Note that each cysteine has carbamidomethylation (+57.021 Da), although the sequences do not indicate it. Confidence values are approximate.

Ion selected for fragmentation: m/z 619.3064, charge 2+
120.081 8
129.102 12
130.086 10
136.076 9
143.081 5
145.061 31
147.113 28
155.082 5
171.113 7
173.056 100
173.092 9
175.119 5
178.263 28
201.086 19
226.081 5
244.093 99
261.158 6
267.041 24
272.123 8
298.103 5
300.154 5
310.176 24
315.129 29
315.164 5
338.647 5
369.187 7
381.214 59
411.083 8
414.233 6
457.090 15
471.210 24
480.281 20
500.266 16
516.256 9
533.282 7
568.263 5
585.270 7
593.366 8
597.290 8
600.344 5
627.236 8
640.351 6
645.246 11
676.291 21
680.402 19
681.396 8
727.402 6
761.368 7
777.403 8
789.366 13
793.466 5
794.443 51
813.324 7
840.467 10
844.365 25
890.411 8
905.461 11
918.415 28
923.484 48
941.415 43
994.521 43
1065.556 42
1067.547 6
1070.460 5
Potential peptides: {"(carb)-EAAENSLVAYK": "90%"}
Modifications: carbamylation on the N-terminus; Calculated mass: 1236.5986 Da; Precursor error: -0.3 ppm; Explained intensity: 63%; Cleavages seen: 10 of 10; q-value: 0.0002; From protein: 14-3-3 protein epsilon (Ywhae, P62259); Location: 143-153; Species: Mus musculus; Order taken from the database: none
Interpreted peaks:
- y1-H2O, 129.102
- y1-NH3, 130.086
- immonium Y, 136.076
- int AA, 143.081
- a1, 145.061
- y1, 147.113
- int VA, 171.113
- b1, 173.056
- int AE-CO, 173.092
- int AE, 201.086
- b2-H2O, 226.081
- b2, 244.093
- int AAE, 272.123
- y2, 310.176
- b3, 315.129
- int NSL, 315.164
- y3, 381.214
- int NSLV, 414.233
- y4, 480.281
- y10^2, 533.282
- y5, 593.366
- b6-H2O, 627.236
- b6, 645.246
- y6, 680.402
- y7, 794.443
- y8, 923.484
- y9, 994.521
- y10, 1065.556

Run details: Source species: Mus musculus. Recorded for this sample: material: brain; time: adult; extract: 80S ribosome (monosome) proteins. Proteins were digested with trypsin. Data were collected with HCD fragmentation on Orbitrap Fusion Lumos.